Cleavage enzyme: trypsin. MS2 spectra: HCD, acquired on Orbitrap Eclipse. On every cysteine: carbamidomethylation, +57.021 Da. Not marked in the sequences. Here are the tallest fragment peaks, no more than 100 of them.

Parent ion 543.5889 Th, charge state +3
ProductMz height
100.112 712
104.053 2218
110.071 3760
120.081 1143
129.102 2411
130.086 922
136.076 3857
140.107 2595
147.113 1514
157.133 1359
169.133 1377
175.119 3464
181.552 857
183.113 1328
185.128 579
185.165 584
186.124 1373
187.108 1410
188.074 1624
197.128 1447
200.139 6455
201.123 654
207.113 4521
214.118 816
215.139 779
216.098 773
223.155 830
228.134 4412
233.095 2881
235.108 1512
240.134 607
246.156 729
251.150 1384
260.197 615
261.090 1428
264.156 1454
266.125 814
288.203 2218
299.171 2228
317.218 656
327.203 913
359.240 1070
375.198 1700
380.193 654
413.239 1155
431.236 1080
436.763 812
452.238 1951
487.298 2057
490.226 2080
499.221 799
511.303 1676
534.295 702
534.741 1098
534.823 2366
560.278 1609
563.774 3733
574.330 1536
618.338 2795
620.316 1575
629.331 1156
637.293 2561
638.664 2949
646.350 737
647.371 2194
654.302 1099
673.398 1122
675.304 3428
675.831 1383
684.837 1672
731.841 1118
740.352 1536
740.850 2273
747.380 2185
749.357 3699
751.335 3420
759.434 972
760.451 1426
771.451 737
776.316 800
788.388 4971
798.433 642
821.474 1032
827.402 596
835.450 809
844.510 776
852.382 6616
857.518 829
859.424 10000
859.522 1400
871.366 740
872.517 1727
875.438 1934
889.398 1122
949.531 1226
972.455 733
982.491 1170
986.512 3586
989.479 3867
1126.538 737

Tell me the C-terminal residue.
Arginine, symbol R.

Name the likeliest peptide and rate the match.
MEELHNQEMQK[+56.0262]R
Reliability: 0.90
Next best: none

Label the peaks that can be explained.
Imm-M (104.053); Imm-H (110.071); y1 (175.119); a2 (233.095); b2 (261.090); y2 (359.240); int. ELH (380.193); y3 (487.298); y8^2+ (563.774); y4 (618.338); y9^2+ (620.316); y10-H2O^2+ (675.831); y10^2+ (684.837); y11-H2O^2+ (740.352); y11-NH3^2+ (740.850); y5 (747.380); y11^2+ (749.357); y6 (875.438); y7-NH3 (972.455); y7 (989.479); y8 (1126.538)

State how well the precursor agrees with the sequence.
The deviation from the calculated m/z of 543.5888 is +0.1 ppm.